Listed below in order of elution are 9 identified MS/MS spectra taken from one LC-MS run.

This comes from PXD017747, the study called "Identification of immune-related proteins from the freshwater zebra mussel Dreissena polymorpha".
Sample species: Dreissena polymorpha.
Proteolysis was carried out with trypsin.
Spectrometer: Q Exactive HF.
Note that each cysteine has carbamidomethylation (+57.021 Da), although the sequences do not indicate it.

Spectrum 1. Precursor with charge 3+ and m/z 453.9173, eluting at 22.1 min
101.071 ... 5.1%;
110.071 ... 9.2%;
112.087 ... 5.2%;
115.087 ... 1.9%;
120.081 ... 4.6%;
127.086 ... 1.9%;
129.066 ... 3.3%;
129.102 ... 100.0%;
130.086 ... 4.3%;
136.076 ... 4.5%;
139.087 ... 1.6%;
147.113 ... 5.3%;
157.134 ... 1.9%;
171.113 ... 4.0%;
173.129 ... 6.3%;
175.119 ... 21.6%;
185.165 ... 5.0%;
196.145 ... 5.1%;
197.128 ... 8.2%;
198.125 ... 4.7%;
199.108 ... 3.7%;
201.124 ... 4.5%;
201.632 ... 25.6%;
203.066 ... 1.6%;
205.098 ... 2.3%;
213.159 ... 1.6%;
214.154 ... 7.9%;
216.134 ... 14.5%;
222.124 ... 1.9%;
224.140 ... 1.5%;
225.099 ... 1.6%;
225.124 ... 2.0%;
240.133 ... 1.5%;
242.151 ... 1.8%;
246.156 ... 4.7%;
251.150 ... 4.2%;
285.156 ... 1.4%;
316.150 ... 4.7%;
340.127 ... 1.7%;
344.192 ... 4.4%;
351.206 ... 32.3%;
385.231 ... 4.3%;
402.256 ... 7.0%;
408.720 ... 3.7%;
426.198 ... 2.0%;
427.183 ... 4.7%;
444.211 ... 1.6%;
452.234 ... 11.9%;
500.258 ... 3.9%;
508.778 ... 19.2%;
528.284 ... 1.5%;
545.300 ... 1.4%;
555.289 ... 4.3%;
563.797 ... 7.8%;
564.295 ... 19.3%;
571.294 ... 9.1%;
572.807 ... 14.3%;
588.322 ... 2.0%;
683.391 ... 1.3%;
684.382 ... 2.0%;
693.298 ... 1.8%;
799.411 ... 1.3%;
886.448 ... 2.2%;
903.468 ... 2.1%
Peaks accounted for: y1 +R at 175.119, y3 +AR at 402.256, y3++ at 201.632, y5 +AD at 588.322, y6++ +I at 351.206, y7++ +D at 408.720, y8 +S at 903.468, y8++ at 452.234, y9++ +L at 508.778, y10++ +Q at 572.807, b2 +SK at 216.134, b3 +Q at 344.192, y3-NH3 at 385.231, y4-NH3 at 500.258, y5-NH3 at 571.294, y6-H2O at 683.391, y6-NH3 at 684.382, y7-NH3 at 799.411, y10-H2O++ at 563.797, y10-NH3++ at 564.295, b2-H2O at 198.125, b2-NH3 at 199.108, int. LS-CO at 173.129, int. LS at 201.124, int. SD at 203.066, int. QL-CO at 214.154, int. QL at 242.151, int. LSD at 316.150, int. QLSD at 444.211, imm Q at 101.071, imm R-NH3 at 112.087
Proposed peptide: SKQLSDIADARR, very high, 99%
Modified residues: none | Monoisotopic mass: 1358.7266 Da | Source protein: Ribosomal protein L19 (DPMN_022613, A0A9D4NQE4) | Neutral mass: 1358.730 Da | Order taken from the database: S1-K2, A8-D9, A10-R11

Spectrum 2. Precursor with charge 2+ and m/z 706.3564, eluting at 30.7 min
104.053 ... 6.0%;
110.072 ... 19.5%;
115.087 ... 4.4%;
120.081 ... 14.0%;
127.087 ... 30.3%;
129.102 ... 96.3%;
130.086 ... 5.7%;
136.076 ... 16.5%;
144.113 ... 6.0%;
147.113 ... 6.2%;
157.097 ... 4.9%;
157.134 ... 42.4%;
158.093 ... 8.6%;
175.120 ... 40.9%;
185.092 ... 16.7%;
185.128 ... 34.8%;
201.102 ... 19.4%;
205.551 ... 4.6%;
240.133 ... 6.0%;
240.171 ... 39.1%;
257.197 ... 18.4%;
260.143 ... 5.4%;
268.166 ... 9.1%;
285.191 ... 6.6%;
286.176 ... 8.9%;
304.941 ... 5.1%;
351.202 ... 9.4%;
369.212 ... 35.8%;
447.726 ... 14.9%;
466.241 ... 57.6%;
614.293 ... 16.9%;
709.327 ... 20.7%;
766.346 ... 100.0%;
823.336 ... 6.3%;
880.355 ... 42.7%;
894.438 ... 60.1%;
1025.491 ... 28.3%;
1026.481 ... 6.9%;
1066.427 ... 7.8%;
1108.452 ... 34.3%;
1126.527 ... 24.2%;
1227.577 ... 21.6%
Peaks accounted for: y1 +R at 175.120, y4 +SGF at 466.241, y7 +GAD at 709.327, y8 +G at 766.346, y9 +K at 894.438, y9++ at 447.726, y10 +M at 1025.491, y11 +T at 1126.527, y12 +T at 1227.577, y12++ at 614.293, b2 +AI at 185.128, b3 +T at 286.176, y1-NH3 at 158.093, b3-H2O at 268.166, b4-H2O at 369.212, a2 at 157.134, int. MK at 260.143, imm M at 104.053, imm F at 120.081
Proposed peptide: AITTMKGGADSGFR, very high, 99%
Modified residues: none | Monoisotopic mass: 1410.6925 Da | Neutral mass: 1410.698 Da | Order taken from the database: A1-I2, G8-D10, S11-F13

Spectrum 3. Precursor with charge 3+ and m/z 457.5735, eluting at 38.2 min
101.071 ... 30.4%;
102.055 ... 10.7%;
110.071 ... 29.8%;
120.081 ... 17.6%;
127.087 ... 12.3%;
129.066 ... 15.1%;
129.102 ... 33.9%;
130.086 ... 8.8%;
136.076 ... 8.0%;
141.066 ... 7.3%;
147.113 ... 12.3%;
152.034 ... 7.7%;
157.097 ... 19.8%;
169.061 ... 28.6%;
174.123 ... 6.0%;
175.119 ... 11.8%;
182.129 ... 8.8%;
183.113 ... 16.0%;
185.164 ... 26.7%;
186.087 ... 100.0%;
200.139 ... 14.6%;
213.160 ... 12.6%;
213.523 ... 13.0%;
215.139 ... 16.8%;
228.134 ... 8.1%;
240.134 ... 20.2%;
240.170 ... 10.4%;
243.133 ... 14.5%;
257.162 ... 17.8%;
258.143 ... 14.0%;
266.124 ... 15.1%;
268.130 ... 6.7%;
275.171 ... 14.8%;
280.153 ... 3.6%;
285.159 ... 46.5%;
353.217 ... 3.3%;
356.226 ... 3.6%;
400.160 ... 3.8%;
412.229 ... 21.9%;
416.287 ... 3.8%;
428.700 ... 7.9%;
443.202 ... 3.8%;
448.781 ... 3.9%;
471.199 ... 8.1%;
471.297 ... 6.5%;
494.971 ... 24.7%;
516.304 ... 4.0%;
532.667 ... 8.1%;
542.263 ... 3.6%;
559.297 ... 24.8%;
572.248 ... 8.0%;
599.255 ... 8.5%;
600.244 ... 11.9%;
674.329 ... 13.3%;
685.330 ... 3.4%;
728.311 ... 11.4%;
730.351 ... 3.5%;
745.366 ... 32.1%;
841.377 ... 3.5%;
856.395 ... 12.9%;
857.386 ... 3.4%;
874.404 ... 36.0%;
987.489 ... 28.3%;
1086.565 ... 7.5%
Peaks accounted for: y1 +K at 147.113, y2 +Q at 275.171, y3 +H at 412.229, y4 +F at 559.297, y4++ at 280.153, y5 +D at 674.329, y6 +A at 745.366, y7 +E at 874.404, y8 +L at 987.489, y9 +V at 1086.565, b2 +VG at 157.097, b3 +Q at 285.159, y1-NH3 at 130.086, y2-NH3 at 258.143, y4-NH3 at 542.263, y7-H2O at 856.395, y7-NH3 at 857.386, y7-H2O++ at 428.700, b3-NH3 at 268.130, a2 at 129.102, a3 at 257.162, int. VL-CO at 185.164, int. GQ at 186.087, int. QV-CO at 200.139, int. VL at 213.160, int. LE-CO at 215.139, int. QV at 228.134, int. LE at 243.133, int. HQ at 266.124, int. DFH at 400.160, int. ADFH at 471.199, imm Q at 101.071, imm E at 102.055, imm H at 110.071, imm F at 120.081
Proposed peptide: VGQVLEADFHQK, very high, 99%
Modified residues: none | Monoisotopic mass: 1369.6990 Da | Source protein: Dolichyl-diphosphooligosaccharide--protein glycosyltransferase subunit 2 (DPMN_069810, A0A9D3YZQ2) | Neutral mass: 1369.699 Da | Order taken from the database: V1-G2

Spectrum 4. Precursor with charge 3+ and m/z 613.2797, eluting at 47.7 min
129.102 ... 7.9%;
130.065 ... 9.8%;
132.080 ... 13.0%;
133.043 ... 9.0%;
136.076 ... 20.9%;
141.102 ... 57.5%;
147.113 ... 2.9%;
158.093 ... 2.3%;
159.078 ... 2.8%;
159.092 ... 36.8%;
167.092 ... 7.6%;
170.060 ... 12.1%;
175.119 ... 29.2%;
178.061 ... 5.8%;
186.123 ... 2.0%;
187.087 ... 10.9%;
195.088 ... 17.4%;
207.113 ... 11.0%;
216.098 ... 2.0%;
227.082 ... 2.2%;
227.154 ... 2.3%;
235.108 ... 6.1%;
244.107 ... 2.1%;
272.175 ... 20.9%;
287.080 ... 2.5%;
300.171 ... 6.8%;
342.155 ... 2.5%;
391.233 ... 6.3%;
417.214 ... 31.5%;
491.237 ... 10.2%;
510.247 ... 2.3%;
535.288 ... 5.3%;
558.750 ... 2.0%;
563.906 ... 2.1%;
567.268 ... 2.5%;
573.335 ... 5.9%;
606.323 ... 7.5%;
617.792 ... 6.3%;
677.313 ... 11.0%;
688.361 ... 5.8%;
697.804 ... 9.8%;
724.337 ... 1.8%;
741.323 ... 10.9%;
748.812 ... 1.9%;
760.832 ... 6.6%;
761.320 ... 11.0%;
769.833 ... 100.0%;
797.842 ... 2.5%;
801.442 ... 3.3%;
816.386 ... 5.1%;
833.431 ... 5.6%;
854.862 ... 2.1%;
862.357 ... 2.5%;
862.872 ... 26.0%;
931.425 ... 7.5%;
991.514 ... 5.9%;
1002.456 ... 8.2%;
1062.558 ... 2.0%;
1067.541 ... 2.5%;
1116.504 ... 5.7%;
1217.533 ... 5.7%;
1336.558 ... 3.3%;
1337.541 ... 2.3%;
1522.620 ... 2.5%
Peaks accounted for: y1 +R at 175.119, y4 +GCV at 491.237, y5 +W at 677.313, y6++ +R at 417.214, y8++ +AD at 510.247, y9++ +N at 567.268, y10++ +T at 617.792, y11++ +C at 697.804, y12++ +S at 741.323, y13++ +G at 769.833, y14++ +W at 862.872, b2 +IW at 300.171, y1-NH3 at 158.093, y6-NH3 at 816.386, y7-NH3 at 931.425, y8-NH3 at 1002.456, y9-NH3 at 1116.504, y9-NH3++ at 558.750, y13-H2O++ at 760.832, y13-NH3++ at 761.320, a2 at 272.175, int. TN at 216.098, int. WG at 244.107, imm C(cam) at 133.043, imm W at 159.092
Proposed peptide: IWGSCTNADRWGCVR, very high, 99%
Modified residues: only the fixed ones | Monoisotopic mass: 1836.8148 Da | Source protein: GH16 domain-containing protein (DPMN_188878, A0A9D4DRI8) | Neutral mass: 1836.817 Da | Order taken from the database: A8-D9, G12-V14

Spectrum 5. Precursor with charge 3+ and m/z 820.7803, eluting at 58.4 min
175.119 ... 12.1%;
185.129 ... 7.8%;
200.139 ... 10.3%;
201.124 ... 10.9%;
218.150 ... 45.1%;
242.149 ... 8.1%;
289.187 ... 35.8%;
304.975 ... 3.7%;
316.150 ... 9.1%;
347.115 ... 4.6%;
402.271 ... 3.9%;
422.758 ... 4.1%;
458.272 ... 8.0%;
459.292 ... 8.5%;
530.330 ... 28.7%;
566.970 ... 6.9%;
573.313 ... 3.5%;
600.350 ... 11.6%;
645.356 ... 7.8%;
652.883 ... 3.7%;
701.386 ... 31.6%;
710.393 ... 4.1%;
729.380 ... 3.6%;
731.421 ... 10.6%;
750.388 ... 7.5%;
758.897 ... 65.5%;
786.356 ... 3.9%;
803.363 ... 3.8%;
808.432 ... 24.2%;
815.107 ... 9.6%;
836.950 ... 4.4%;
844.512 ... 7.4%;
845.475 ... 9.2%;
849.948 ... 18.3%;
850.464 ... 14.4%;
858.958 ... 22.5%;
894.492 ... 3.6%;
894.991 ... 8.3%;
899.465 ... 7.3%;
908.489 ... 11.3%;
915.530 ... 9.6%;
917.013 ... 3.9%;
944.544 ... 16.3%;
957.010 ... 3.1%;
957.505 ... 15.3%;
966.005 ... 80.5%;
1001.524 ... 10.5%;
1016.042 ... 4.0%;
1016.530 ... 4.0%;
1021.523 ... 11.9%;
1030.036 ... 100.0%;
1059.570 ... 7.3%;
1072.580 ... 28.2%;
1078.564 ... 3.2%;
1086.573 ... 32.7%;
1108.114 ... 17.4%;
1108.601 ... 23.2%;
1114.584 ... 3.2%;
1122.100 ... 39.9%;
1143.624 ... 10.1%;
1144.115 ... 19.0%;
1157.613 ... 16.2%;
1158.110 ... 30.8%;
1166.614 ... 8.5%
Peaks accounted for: y2 +AK at 218.150, y3 +A at 289.187, y4 +L at 402.271, y5 +G at 459.292, y6 +A at 530.330, y7 +D at 645.356, y9 +TV at 845.475, y10 +V at 944.544, y11 +D at 1059.570, b6 at 731.421, b7 +L at 844.512, b7++ at 422.758, b8++ +A at 458.272, b11++ +AGR at 600.350, b13++ +SD at 701.386, b14++ +D at 758.897, b15++ +V at 808.432, b16++ +T at 858.958, b17++ +V at 908.489, b18++ +D at 966.005, b19++ +A at 1001.524, b20++ +G at 1030.036, b21++ +L at 1086.573, b22++ +A at 1122.100, b23++ +A at 1157.613, y2-H2O at 200.139, y2-NH3 at 201.124, y23-NH3++ at 1144.115, b14-NH3++ at 750.388, b16-H2O++ at 849.948, b18-H2O++ at 957.010, b20-NH3++ at 1021.523, prec-NH3+++ at 815.107, int. LA at 185.129, int. QL at 242.149, int. DVT at 316.150, b23++ iso1 at 1158.110
Proposed peptide: RFLVSQLAAGRSDDVTVDAGLAAK, very high, 99%
Modified residues: none | Monoisotopic mass: 2459.3132 Da | Source protein: Annexin (DPMN_098065, A0A9D4R6A9) | Neutral mass: 2459.319 Da | Order taken from the database: R1-Q6, A9-R11, S12-D13

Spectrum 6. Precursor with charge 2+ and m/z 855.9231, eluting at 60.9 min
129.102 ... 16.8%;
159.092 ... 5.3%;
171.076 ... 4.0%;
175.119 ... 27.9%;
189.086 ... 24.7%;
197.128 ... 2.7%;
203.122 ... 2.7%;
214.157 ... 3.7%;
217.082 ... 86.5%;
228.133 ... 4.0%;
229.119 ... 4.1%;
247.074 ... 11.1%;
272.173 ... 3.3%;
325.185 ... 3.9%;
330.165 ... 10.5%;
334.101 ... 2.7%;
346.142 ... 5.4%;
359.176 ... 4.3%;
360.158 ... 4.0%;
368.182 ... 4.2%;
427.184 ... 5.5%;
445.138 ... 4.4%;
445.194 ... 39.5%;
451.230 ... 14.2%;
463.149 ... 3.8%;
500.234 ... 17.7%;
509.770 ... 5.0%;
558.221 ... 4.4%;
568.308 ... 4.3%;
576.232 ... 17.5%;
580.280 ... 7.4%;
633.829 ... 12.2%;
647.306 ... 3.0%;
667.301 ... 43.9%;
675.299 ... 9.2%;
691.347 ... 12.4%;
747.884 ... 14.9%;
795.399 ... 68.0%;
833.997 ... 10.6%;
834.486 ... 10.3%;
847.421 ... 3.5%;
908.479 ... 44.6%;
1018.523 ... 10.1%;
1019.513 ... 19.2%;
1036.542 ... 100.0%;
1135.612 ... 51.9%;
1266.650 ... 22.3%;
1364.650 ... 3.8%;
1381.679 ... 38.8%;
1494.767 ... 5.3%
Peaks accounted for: y1 +R at 175.119, y3 +FE at 451.230, y5 +SE at 667.301, y6 +K at 795.399, y7 +I at 908.479, y8 +Q at 1036.542, y9 +V at 1135.612, y9++ at 568.308, y10 +M at 1266.650, y10++ at 633.829, y11 +D at 1381.679, y11++ at 691.347, y12 +I at 1494.767, y12++ at 747.884, b2 +SE at 217.082, b3 +I at 330.165, b4 +D at 445.194, b5 +M at 576.232, b6 +V at 675.299, y8-H2O at 1018.523, y8-NH3 at 1019.513, y8-H2O++ at 509.770, y11-NH3 at 1364.650, b4-H2O at 427.184, b5-H2O at 558.221, a2 at 189.086, a6 at 647.306, int. VQ at 228.133, int. ID at 229.119, int. DM at 247.074, int. DMV at 346.142, int. MVQ at 359.176, int. IDM at 360.158
Proposed peptide: SEIDMVQIKSEFER, very high, 99%
Modified residues: none | Monoisotopic mass: 1709.8294 Da | Source protein: Annexin (DPMN_098065, A0A9D4R6A9) | Neutral mass: 1709.832 Da | Order taken from the database: S1-E2, S10-E11, F12-E13

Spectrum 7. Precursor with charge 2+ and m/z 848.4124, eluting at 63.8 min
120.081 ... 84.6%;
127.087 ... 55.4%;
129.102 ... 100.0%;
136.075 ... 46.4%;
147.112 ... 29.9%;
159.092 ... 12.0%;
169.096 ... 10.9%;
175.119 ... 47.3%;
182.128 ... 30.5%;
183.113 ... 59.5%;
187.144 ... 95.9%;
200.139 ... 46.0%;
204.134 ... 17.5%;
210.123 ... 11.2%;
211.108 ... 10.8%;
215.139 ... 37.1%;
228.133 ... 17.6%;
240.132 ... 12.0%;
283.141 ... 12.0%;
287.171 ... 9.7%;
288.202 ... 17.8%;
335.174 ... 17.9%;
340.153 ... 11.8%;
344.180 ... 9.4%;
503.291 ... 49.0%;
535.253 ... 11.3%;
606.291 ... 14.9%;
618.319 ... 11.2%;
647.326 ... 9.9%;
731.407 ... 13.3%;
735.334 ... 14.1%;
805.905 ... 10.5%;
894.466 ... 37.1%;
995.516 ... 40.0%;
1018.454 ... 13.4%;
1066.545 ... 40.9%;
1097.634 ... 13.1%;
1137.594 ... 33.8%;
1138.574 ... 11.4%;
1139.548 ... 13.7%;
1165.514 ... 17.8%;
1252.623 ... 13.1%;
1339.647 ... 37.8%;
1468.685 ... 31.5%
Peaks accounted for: y1 +R at 175.119, y4 +QIS at 503.291, y5 +D at 618.319, y6 +L at 731.407, y7 +Y at 894.466, y8 +T at 995.516, y9 +A at 1066.545, y10 +A at 1137.594, y11 +D at 1252.623, y12 +S at 1339.647, y13 +E at 1468.685, b2 +QV at 228.133, b2-H2O at 210.123, b2-NH3 at 211.108, b3-NH3 at 340.153, a2 at 200.139, imm Y at 136.075
Proposed peptide: QVESDAATYLDQISR, very high, 99%
Modified residues: none | Monoisotopic mass: 1694.8111 Da | Source protein: Proteasome activator complex subunit 3 (DPMN_061931, A0A9D4C8N2) | Neutral mass: 1694.810 Da | Order taken from the database: Q1-V2, Q12-S14

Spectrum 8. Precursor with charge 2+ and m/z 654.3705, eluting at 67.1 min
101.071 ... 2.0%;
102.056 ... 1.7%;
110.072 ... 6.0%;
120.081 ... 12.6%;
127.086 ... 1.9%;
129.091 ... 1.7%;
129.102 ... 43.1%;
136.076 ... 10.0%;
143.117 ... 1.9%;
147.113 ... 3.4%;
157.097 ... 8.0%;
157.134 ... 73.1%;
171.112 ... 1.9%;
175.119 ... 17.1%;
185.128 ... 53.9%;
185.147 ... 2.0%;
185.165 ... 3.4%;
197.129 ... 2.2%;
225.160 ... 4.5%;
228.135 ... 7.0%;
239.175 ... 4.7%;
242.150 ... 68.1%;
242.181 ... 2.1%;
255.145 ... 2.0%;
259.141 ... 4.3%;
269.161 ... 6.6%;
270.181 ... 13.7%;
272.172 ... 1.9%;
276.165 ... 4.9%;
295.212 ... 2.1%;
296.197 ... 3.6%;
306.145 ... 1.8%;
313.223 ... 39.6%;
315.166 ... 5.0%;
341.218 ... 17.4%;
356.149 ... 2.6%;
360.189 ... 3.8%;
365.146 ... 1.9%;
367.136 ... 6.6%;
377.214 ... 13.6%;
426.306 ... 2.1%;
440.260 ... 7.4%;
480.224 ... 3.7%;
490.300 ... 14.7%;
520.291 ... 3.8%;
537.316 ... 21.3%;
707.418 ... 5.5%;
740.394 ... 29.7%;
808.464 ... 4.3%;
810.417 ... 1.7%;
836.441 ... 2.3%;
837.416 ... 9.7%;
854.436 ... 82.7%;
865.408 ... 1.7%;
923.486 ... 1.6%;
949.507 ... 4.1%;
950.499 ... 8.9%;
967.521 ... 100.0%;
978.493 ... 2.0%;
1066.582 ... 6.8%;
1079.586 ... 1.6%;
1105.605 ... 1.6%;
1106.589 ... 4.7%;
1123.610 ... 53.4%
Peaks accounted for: y1 +R at 175.119, y2 +T at 276.165, y3 +T at 377.214, y4 +L at 490.300, y6 +SY at 740.394, y7 +N at 854.436, y8 +L at 967.521, y9 +V at 1066.582, y10 +G at 1123.610, b2 +AL at 185.128, b3 +G at 242.150, b4 +V at 341.218, y2-NH3 at 259.141, y3-NH3 at 360.189, y7-NH3 at 837.416, y8-H2O at 949.507, y8-NH3 at 950.499, y10-H2O at 1105.605, y10-NH3 at 1106.589, a2 at 157.134, a4 at 313.223, int. GV-CO at 129.102, int. LG-CO at 143.117, int. GV at 157.097, int. LG at 171.112, int. LN at 228.135, int. LGV at 270.181, int. LNS at 315.166, int. NSY at 365.146, imm Y at 136.076
Proposed peptide: ALGVLNSYLTTR, very high, 99%
Modified residues: none | Monoisotopic mass: 1306.7245 Da | Source protein: Elongation factor-1 gamma (DPMN_094530, A0A9D4L4W7) | Neutral mass: 1306.726 Da | Order taken from the database: A1-L2, S7-Y8
Likely co-fragmented peptide: DNHLLGKFDLTGIPPAPR, 3+, precursor 654.36. Ions: y2 at 272.172, b3 at 367.136, y4 at 440.260, b4 at 480.224, y5 at 537.316, y7 at 707.418, y8 at 808.464

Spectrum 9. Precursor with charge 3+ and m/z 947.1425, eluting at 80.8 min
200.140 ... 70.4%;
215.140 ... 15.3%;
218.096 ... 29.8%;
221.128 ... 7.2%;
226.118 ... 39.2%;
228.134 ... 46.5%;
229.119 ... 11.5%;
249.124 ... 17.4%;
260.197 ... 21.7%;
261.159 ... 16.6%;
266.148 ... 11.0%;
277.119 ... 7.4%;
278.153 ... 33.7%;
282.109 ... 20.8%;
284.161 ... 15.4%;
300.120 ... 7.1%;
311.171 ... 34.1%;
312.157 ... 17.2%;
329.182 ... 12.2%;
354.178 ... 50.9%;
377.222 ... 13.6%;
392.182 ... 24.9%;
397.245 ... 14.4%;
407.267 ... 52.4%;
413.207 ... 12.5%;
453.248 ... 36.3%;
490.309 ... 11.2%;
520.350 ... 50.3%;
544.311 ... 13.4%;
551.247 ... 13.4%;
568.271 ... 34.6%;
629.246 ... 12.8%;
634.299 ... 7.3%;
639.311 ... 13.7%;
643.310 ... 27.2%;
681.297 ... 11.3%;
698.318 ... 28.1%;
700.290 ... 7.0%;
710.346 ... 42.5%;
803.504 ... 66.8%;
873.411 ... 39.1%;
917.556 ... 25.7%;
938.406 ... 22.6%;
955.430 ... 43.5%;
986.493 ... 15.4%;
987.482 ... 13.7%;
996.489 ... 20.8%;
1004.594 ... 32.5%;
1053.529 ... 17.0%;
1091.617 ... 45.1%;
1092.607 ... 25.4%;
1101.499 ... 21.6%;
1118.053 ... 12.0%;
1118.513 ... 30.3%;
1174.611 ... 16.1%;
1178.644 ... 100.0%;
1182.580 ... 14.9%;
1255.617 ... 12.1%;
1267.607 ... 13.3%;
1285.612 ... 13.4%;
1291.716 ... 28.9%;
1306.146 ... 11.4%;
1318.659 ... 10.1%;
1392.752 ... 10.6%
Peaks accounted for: y2 +IK at 260.197, y3 +F at 407.267, y4 +I at 520.350, y7 +PSV at 803.504, y8 +N at 917.556, y9 +S at 1004.594, y10 +S at 1091.617, y11 +S at 1178.644, y12 +I at 1291.716, y13 +T at 1392.752, b6 at 698.318, b9 +DAA at 955.430, b10 +Y at 1118.513, b6-NH3 at 681.297, b9-NH3 at 938.406, a2 at 218.096, int. PSV-H2O at 266.148, int. PSV at 284.161, int. PQQ at 354.178, int. YLD at 392.182, int. PSVI at 397.245, int. PQQV at 453.248, int. PSVIF at 544.311, int. PQQVD at 568.271, int. PQQVDA at 639.311
Proposed peptide: NMPQQVDAAYLDTTISSSNPSVIFIK, very high, 99%
Modified residues: none | Monoisotopic mass: 2838.4110 Da | Source protein: Peptidase metallopeptidase domain-containing protein (DPMN_064345, A0A9D4CDF6) | Neutral mass: 2838.406 Da | Order taken from the database: N1-V6, D7-A9, L11-T13, P20-V22, I25-K26